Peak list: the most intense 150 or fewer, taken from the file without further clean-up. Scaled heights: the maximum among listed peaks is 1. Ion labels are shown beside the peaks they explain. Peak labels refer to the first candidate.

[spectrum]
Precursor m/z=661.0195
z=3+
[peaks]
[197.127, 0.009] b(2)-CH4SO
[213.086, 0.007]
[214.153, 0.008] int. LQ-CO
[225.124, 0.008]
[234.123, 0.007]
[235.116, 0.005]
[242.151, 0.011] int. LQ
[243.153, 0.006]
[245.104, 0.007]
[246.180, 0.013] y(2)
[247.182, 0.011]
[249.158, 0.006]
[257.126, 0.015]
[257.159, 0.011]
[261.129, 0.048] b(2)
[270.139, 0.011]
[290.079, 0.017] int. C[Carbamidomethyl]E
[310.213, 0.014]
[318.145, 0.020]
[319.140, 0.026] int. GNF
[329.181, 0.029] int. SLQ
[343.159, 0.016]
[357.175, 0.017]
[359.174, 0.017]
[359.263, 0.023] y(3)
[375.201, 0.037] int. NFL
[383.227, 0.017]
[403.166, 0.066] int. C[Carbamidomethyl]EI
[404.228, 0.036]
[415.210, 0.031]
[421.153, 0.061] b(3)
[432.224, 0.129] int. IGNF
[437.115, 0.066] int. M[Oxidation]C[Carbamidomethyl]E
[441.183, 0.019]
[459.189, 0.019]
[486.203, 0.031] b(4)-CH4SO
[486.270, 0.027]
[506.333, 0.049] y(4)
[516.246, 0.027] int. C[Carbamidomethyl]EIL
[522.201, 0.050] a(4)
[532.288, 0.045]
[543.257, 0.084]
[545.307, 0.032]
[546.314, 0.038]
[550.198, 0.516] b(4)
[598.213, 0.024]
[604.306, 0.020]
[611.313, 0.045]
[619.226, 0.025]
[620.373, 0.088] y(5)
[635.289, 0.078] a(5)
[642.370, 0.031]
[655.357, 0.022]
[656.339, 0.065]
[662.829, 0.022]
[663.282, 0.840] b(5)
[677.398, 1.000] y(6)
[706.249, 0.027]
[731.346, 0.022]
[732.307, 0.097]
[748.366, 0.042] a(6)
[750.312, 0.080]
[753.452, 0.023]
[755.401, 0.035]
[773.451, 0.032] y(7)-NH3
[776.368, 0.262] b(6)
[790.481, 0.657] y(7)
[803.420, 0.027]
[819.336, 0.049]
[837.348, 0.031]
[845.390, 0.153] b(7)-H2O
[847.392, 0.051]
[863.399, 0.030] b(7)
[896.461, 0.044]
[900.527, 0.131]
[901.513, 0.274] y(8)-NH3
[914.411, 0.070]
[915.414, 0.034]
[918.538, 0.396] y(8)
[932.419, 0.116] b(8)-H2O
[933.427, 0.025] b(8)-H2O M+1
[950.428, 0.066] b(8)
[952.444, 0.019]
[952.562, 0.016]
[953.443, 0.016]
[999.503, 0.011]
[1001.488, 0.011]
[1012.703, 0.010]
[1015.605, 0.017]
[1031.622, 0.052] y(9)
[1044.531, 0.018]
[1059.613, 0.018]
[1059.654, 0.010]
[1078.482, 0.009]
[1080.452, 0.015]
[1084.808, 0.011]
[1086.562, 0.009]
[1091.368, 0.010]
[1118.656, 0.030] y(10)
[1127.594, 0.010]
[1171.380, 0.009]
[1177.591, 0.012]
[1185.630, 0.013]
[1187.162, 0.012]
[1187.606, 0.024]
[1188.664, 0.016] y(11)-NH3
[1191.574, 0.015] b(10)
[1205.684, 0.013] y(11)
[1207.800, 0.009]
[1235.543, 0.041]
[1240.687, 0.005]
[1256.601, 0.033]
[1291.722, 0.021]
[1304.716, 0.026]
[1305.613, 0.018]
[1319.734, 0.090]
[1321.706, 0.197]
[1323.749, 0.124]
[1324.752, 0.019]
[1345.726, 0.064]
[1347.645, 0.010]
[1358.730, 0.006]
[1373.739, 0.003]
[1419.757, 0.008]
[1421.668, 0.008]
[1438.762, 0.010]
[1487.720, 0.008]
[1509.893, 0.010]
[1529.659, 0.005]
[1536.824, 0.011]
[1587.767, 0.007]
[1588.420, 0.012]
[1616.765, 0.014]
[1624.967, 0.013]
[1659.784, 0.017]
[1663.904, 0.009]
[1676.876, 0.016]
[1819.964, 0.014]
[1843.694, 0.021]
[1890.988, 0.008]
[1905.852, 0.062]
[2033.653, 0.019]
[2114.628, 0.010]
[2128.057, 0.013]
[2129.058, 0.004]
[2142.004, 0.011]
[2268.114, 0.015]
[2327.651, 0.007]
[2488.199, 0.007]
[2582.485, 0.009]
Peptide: IM[Oxidation]C[Carbamidomethyl]EILSSLQIGNFLVK (0.99)
Modified residues: oxidation on M2 and carbamidomethylation on C3 | Elemental formula: C88H149N21O26S2 | Cleavages seen: 14 of 16 | Protein match: Histidine--tRNA ligase, cytoplasmic (Hars1, Q61035) | Residues: 194-210

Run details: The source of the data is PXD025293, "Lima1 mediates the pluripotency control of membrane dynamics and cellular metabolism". The sample analysed here came from Mus musculus. Sample conditions: treatment: proximity-dependent biotinylation of Lima1 interactors; extract: anti-biotin antibody enrichment of biotinylated peptides. Protease for the digest: trypsin. Mass spectrometer used: timsTOF Pro. These are deconvoluted peaks, so an ion of higher charge, the precursor included, can appear at its 1+ m/z.